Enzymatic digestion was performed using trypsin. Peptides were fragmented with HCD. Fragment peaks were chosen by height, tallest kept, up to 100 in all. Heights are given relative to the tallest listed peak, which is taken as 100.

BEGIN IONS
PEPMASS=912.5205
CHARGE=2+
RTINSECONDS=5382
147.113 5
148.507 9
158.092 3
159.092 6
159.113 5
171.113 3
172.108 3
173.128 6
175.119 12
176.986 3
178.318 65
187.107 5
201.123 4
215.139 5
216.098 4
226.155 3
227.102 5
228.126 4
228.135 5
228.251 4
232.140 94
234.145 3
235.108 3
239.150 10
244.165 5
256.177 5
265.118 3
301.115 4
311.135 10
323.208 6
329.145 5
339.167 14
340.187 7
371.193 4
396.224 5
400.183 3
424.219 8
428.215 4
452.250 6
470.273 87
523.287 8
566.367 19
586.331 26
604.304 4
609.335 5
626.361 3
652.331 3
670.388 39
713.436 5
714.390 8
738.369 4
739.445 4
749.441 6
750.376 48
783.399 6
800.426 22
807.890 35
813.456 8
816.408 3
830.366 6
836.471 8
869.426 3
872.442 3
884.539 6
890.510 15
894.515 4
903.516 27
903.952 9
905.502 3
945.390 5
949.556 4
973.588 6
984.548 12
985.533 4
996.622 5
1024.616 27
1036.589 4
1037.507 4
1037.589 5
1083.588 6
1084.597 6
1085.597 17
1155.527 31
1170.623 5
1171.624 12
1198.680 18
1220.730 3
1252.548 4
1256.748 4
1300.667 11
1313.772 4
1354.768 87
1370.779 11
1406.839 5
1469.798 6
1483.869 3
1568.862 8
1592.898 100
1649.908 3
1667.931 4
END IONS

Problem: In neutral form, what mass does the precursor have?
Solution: In daltons, 1823.026, from (m/z − 1.00728) × 2.

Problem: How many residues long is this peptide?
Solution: It has 18 residues.

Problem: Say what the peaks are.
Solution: y(1) +R at 175.119 | y(2) +G at 232.140 | y(6) at 604.304 | y(8) +PV at 800.426 | y(10) +AL at 984.548 | y(11) +T at 1085.597 | y(12) +L at 1198.680 | y(14) +GV at 1354.768 | y(15) +N[Deamidated] at 1469.798 | y(16) +V at 1568.862 | b(2) +VR at 256.177 | b(4) +VN[Deamidated] at 470.273 | b(6) +GV at 626.361 | b(7) +L at 739.445 | b(10) +TAL at 1024.616 | b(12) +PV at 1220.730 | b(14) +SV at 1406.839 | b(16) +AD at 1592.898 | b(17) +G at 1649.908 | y(1)-17 at 158.092 | y(8)-17 at 783.399 | b(2)-17 at 239.150 | b(6)-17 at 609.335 | a(10) at 996.622 | parent-18^2 at 903.516 | internal VS-28 at 159.113 | internal VA at 171.113 | internal VS at 187.107 | internal LT at 215.139 | internal VN[Deamidated]GV at 371.193

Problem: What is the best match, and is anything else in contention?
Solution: VRVN[Deamidated]GVLTALPVSVADGR
Assignment confidence: very high
Not ruled out: none

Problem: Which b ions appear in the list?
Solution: b2, b4, b6, b7, b10, b12, b14, b16 and b17.

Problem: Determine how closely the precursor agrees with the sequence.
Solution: The calculated m/z comes out at 912.5205, for an error of 0.0 ppm.

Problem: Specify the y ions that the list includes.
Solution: y1, y2, y6, y8, y10, y11, y12, y14, y15 and y16.